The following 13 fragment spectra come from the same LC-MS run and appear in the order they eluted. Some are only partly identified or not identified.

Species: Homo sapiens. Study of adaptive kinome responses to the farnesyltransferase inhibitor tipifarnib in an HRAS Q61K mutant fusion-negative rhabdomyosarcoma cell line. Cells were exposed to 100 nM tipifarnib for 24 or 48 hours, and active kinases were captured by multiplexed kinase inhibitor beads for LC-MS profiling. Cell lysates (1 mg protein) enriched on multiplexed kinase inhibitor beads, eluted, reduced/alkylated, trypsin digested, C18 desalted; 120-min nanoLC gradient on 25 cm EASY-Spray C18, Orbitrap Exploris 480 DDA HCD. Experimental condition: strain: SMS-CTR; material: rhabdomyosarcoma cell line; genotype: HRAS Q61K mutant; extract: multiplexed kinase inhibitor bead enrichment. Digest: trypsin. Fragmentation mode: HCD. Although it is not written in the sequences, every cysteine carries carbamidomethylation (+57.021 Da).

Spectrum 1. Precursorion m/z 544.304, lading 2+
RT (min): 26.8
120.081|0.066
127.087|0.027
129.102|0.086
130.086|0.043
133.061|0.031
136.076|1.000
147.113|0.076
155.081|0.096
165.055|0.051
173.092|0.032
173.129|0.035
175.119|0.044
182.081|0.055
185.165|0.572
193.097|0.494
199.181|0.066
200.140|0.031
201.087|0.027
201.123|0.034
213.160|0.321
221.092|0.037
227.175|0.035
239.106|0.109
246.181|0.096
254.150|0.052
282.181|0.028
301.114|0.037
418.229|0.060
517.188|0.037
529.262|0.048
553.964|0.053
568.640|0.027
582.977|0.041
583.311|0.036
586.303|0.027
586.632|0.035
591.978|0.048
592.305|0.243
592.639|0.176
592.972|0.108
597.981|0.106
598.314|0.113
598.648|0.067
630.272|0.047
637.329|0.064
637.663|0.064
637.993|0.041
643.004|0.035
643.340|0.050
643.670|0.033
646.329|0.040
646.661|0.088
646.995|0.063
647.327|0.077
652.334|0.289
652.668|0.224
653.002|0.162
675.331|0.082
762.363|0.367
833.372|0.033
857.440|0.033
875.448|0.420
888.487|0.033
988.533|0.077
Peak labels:
mz,ion
185.165,a(2)
875.448,y(8)
762.363,y(7)
213.160,b(2)
246.181,y(2)
129.102,y(1)-H2O
675.331,y(6)
988.533,y(9)
147.113,y(1)
418.229,y(4)
529.262,y(5)-NH3
130.086,y(1)-NH3
301.114,internal QGD
857.440,y(8)-H2O
Ranked matches:
- VLLSEQGDVK - 99%
Formula: C47H82N12O17 | Measured neutral mass: 1086.593 Da

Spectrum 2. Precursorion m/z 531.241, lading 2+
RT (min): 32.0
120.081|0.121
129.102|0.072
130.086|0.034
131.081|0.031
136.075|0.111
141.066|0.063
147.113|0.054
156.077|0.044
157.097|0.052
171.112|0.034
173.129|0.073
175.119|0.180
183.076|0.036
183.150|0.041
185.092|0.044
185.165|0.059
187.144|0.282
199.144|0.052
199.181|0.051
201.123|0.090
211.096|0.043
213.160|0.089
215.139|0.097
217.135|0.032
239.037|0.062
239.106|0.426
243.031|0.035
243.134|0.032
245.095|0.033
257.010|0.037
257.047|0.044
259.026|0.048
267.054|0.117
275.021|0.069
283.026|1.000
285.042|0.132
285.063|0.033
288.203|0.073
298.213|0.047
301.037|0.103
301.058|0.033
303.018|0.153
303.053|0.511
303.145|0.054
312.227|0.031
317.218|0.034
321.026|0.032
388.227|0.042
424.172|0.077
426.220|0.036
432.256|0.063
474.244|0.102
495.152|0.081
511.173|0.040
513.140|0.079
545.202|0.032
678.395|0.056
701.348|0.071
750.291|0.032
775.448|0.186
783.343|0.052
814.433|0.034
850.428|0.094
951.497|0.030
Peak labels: no ion series assigned
Ranked matches: not identified
Measured neutral mass: 1060.467 Da

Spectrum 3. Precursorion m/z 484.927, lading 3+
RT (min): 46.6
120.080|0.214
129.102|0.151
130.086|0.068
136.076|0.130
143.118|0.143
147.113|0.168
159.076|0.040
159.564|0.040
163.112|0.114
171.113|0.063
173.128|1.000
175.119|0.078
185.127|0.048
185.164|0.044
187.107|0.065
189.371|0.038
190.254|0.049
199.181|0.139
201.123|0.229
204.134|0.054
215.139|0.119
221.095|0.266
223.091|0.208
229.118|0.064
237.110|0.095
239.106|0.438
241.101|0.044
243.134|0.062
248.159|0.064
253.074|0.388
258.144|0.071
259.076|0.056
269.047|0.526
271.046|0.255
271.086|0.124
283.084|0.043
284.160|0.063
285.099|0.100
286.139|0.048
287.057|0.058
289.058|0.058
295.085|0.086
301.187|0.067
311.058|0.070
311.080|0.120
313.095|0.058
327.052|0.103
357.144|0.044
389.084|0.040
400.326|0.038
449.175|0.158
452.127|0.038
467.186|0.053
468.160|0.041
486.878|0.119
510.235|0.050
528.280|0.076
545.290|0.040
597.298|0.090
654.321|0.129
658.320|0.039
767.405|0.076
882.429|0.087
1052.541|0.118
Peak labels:
mz,ion
173.128,a(2)
201.123,b(2)
147.113,y(1)
129.102,y(1)-H2O
654.321,y(6)
1052.541,y(10)
597.298,y(5)
882.429,y(8)
767.405,y(7)
258.144,internal TVG
130.086,y(1)-NH3
248.159,y(2)
284.160,b(3)-H2O
286.139,internal GLD
Ranked matches:
- SLTVGLDLGPHDTK - 99%
Formula: C63H105N17O22 | Measured neutral mass: 1451.759 Da

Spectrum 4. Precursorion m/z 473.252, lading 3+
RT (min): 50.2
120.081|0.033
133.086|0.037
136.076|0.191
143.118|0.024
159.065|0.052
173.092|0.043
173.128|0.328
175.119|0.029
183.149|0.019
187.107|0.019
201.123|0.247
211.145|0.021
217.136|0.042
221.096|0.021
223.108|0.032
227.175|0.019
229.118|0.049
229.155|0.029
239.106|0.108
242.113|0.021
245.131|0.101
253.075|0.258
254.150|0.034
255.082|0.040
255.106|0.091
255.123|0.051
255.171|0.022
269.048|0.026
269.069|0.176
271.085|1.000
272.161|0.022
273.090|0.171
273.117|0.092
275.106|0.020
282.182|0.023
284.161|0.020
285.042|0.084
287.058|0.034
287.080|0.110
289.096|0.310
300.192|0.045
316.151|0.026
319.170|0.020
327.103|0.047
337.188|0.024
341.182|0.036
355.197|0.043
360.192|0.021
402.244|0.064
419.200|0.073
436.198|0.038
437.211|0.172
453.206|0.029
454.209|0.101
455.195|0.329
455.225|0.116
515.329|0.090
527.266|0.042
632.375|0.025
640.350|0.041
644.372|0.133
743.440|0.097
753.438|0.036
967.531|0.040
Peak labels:
mz,ion
136.076,imm. Y
527.266,y(4)
640.350,y(5)
967.531,y(8)
753.438,y(6)
223.108,a(2)
175.119,y(1)
Ranked matches:
- YSSIDVLLHQSR - 70%
- something else - 30%
Measured neutral mass: 1416.734 Da

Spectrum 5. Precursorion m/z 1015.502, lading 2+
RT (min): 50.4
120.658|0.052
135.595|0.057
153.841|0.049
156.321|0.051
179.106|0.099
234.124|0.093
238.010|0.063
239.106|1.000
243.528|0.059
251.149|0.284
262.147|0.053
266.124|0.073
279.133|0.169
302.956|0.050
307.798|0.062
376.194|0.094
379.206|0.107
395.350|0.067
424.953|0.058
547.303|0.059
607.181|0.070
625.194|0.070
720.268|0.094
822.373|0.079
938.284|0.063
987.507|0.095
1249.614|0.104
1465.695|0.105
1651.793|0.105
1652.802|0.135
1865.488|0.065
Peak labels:
mz,ion
251.149,b(2)
1652.802,y(15) M+1
379.206,b(3)
1651.793,y(15)
1465.695,y(13)
1249.614,y(11)
376.194,y(3)
822.373,y(7)
547.303,b(5)-H2O
262.147,y(2)
Ranked matches:
- IHQSVTDTNVILSMDNSR - 90%
Formula: C83H140N26O31S | Measured neutral mass: 2028.989 Da

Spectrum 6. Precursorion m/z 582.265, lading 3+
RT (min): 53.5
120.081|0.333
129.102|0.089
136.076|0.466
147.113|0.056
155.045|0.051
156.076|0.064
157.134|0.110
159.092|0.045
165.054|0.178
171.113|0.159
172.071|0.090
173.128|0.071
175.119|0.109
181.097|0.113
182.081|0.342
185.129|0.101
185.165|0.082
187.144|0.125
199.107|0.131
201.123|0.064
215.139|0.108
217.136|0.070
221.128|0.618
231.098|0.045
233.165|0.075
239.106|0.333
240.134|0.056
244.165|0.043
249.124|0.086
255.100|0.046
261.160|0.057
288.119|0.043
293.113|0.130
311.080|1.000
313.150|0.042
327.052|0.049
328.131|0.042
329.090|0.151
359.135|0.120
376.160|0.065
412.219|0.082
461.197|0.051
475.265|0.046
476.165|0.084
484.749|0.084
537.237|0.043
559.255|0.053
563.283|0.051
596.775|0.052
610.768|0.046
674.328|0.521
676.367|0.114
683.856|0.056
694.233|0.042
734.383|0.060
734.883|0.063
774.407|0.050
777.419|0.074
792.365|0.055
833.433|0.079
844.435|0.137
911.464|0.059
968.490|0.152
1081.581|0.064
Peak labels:
mz,ion
136.076,imm. Y
182.081,y(1)
120.081,imm. F
293.113,y(2)-H2O
157.134,a(2)
185.129,b(2)
610.768,b(11) 2+
537.237,b(10) 2+
Ranked matches:
- IADPEHDHTGFLTEY - 80%
- something else - 20%
Measured neutral mass: 1743.773 Da

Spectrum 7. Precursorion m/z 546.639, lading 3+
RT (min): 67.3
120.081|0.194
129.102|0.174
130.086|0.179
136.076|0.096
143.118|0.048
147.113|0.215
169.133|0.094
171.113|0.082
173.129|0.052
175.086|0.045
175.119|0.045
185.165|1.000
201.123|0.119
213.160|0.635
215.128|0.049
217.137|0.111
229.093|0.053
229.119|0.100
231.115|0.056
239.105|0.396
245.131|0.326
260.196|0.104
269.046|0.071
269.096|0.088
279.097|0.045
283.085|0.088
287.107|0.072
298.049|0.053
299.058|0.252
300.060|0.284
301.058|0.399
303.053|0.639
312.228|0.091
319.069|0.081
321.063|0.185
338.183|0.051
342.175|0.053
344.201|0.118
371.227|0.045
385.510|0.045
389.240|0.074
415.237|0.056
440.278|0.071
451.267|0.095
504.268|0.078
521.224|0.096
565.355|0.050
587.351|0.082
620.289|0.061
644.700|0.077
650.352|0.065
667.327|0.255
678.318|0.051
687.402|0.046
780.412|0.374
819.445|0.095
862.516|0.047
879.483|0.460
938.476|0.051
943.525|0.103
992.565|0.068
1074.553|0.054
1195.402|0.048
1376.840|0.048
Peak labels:
mz,ion
185.165,a(2)
213.160,b(2)
147.113,y(1)
130.086,y(1)-NH3
129.102,y(1)-H2O
943.525,y(9)
451.267,b(4)
587.351,y(5)
1074.553,y(10)
342.175,internal LNN
338.183,internal VTH
938.476,b(9)
Ranked matches:
- LVTHLMGADLNNIVK - 99%
Formula: C72H124N20O21S | Measured neutral mass: 1636.895 Da

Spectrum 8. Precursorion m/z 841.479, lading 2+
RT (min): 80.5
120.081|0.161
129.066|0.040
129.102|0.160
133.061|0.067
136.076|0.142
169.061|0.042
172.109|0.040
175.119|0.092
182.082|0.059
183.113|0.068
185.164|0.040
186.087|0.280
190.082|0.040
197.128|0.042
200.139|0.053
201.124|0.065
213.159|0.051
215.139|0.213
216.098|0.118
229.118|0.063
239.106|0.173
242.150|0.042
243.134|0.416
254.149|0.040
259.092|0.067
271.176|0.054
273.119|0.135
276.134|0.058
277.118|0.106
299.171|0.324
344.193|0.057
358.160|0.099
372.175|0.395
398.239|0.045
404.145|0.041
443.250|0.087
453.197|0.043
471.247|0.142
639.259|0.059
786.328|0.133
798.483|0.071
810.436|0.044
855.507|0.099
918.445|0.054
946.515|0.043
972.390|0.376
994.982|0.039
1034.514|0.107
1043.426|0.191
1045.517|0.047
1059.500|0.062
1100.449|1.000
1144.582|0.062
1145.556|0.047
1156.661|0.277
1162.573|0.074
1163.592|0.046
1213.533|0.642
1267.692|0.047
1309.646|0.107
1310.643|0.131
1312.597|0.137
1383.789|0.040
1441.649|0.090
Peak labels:
mz,ion
299.171,b(3)
186.087,b(2)
1156.661,y(11)
129.102,y(1)-H2O
271.176,a(3)
1267.692,y(12)-NH3
398.239,b(4)
946.515,y(9)
169.061,b(2)-NH3
1383.789,y(13)
Ranked matches:
- ANIVQPLAETGLQLSK - 55%
- something else - 45%
Measured neutral mass: 1680.943 Da

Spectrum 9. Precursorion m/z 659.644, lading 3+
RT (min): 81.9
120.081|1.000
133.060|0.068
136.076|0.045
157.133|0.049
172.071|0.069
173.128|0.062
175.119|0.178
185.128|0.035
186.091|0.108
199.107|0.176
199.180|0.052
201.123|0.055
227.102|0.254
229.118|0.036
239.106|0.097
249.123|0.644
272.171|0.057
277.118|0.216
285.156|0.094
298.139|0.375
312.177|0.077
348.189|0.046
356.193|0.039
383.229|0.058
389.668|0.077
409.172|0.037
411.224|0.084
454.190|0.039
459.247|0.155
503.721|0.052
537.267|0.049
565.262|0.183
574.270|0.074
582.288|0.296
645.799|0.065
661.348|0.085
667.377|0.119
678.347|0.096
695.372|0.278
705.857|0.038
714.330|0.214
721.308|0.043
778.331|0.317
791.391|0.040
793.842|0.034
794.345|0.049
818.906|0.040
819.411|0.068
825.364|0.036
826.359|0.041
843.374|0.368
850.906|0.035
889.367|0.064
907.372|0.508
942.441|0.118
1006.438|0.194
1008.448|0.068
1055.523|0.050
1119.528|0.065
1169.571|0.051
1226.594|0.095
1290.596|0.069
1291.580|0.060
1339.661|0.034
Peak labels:
mz,ion
120.081,imm. F
249.123,a(2)
907.372,y(7)
298.139,internal PEA
843.374,y(7)-CH4SO
778.331,y(6)
582.288,internal PEALGN
227.102,internal EP
277.118,b(2)
714.330,y(6)-CH4SO
1006.438,y(8)
175.119,y(1)
199.107,internal EP-CO
459.247,y(3)
942.441,y(8)-CH4SO
1226.594,y(11)-CH4SO
285.156,internal LGN
411.224,internal PEAL
312.177,y(2)
389.668,y(6) 2+
574.270,y(4)
1290.596,y(11)
172.071,internal GN
819.411,y(15)-CH4SO 2+ M+1
645.799,y(11) 2+
1119.528,y(9)
889.367,y(7)-H2O
201.123,internal VE-CO
503.721,y(8) 2+
1169.571,y(10)-CH4SO
1055.523,y(9)-CH4SO
157.133,internal AL-CO
721.308,y(5)
818.906,y(15)-CH4SO 2+
454.190,y(7) 2+
356.193,internal ALGN
229.118,internal VE
185.128,internal AL
850.906,y(15) 2+
1339.661,b(13)-CH4SO
Ranked matches:
- FEPEALGNLVEGM[+15.9949]DFHR - 99%
Formula: C87H129N23O28S | Measured neutral mass: 1975.910 Da

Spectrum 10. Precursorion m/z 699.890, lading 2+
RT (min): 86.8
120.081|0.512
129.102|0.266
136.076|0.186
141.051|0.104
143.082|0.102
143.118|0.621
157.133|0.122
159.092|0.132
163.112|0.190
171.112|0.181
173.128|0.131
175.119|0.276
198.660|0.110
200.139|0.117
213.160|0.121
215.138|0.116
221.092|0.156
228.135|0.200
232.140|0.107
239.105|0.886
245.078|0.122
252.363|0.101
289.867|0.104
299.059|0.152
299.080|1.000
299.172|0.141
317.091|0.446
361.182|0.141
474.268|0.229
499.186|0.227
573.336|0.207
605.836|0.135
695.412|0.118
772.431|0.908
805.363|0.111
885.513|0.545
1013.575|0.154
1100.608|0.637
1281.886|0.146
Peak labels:
mz,ion
772.431,y(7)
1100.608,y(10)
143.118,a(2)
885.513,y(8)
175.119,y(1)
474.268,y(4)
573.336,y(5)
228.135,internal QV
171.112,b(2)
1013.575,y(9)
299.172,b(3)
361.182,y(3)
605.836,y(11)-H2O 2+
213.160,internal VL
200.139,internal QV-CO
232.140,y(2)
Ranked matches:
- GLQSQIAQVLEGR - 99%
Formula: C59H103N19O20 | Measured neutral mass: 1397.765 Da

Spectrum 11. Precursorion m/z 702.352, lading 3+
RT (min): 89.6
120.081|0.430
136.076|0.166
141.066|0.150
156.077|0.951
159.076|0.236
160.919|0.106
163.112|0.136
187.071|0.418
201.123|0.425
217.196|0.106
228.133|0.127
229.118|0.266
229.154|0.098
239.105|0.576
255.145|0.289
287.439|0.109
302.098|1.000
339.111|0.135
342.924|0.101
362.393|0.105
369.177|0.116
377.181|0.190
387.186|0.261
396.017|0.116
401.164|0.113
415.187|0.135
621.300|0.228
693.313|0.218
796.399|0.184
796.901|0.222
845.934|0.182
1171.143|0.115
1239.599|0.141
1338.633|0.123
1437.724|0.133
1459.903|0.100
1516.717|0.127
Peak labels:
mz,ion
302.098,b(3)
156.077,y(1)
120.081,imm. F
201.123,internal VT
187.071,b(2)
255.145,y(2)
229.118,internal DI
387.186,a(4)
159.076,a(2)
796.901,y(14) 2+ M+1
796.399,y(14) 2+
845.934,y(15) 2+
415.187,b(4)
1437.724,y(12)
1338.633,y(11)
Ranked matches:
- ADDIVGPVTHEIFENNVVH - 90%
Formula: C93H141N25O31 | Measured neutral mass: 2104.034 Da

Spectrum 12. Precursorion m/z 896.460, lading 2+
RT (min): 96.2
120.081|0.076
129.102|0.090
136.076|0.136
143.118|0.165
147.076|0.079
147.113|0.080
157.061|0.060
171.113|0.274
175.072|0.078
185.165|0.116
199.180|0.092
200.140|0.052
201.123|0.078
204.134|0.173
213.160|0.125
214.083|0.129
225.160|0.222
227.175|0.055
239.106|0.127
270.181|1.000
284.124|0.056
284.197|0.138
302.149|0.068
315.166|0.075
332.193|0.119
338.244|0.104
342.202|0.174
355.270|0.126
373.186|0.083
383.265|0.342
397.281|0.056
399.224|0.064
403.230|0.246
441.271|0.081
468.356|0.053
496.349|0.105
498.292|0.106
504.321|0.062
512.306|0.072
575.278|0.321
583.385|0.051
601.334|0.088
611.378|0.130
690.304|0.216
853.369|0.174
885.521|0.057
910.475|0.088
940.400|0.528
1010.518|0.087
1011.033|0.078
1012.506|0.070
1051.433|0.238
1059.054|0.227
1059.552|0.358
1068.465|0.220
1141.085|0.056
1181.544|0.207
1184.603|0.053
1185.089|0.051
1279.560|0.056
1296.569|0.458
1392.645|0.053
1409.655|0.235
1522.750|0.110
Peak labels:
mz,ion
270.181,b(3)
940.400,y(9)
1296.569,y(12)
383.265,b(4)
575.278,y(6)
171.113,b(2)
403.230,y(4)
1051.433,y(10)-NH3
1409.655,y(13)
1068.465,y(10)
690.304,y(7)
1181.544,y(11)
342.202,internal LLD
853.369,y(8)
204.134,y(2)
143.118,a(2)
136.076,imm. Y
611.378,b(6)
355.270,a(4)
213.160,internal LV
332.193,y(3)
185.165,internal LV-CO
1522.750,y(14)
496.349,b(5)
199.180,internal LL-CO
129.102,y(1)-H2O
441.271,internal VLLD
147.113,y(1)
315.166,y(3)-NH3
227.175,internal LL
468.356,a(5)
583.385,a(6)
Ranked matches:
- GLVLLDLQSYDGDAQGK - 99%
Formula: C78H126N20O28 | Measured neutral mass: 1790.905 Da

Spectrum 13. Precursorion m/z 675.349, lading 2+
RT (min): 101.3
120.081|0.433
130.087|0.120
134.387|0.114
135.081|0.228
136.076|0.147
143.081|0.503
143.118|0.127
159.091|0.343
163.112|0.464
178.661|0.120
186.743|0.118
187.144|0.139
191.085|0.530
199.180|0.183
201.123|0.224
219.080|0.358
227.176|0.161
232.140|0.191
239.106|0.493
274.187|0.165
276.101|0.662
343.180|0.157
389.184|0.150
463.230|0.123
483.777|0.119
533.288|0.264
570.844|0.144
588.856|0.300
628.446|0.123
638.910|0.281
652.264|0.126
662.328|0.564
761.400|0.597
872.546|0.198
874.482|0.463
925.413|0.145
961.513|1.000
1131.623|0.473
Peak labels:
mz,ion
961.513,y(9)
276.101,b(3)
761.400,y(7)
662.328,y(6)
191.085,a(2)
1131.623,y(11)
874.482,y(8)
219.080,b(2)
533.288,y(5)
201.123,internal LS
232.140,y(2)
389.184,b(4)
Ranked matches:
- SMGLSLVEMAVGR - 99%
Formula: C56H100N16O18S2 | Measured neutral mass: 1348.683 Da